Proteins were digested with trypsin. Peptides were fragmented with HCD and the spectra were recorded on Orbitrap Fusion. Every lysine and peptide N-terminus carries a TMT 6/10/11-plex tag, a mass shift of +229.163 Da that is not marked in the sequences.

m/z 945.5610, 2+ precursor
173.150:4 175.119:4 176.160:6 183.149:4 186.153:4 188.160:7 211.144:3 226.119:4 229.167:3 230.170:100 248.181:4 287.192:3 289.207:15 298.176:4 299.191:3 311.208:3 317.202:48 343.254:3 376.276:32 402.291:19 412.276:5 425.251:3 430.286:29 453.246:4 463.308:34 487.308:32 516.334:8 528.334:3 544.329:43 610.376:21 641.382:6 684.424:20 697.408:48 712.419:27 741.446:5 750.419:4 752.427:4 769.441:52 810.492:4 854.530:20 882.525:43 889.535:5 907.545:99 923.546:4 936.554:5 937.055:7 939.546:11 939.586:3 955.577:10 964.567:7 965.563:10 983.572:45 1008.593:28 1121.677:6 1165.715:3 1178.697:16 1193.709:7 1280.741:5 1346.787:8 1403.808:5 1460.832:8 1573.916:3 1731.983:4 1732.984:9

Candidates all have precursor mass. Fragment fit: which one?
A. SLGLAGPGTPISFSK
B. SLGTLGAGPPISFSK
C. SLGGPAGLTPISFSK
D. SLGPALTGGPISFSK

Answer: C, SLGGPAGLTPISFSK. Matched ions (b and y): 17 for A, 15 for B, 24 for C and 16 for D.

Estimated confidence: 99%
What each peak is: 376.276 [y1] | 463.308 [y2] | 610.376 [y3] | 697.408 [y4] | 810.492 [y5] | 907.545 [y6] | 1008.593 [y7] | 1121.677 [y8] | 1178.697 [y9] | 1346.787 [y11] | 1403.808 [y12] | 1460.832 [y13] | 1573.916 [y14] | 317.202 [b1] | 430.286 [b2] | 487.308 [b3] | 544.329 [b4] | 641.382 [b5] | 712.419 [b6] | 769.441 [b7] | 882.525 [b8] | 983.572 [b9] | 1193.709 [b11] | 1280.741 [b12] | 889.535 [y6-H2O] | 412.276 [b2-H2O] | 965.563 [b9-H2O] | 289.207 [a1] | 402.291 [a2] | 516.334 [a4] | 684.424 [a6] | 741.446 [a7] | 854.530 [a8] | 955.577 [a9] | 1165.715 [a11] | 936.554 [p-H2O++] | 183.149 [int PI-CO] | 211.144 [int PI] | 226.119 [int GPA] | 298.176 [int PIS] | 230.170 [whole tag] | 937.055 [p-H2O++ 13C]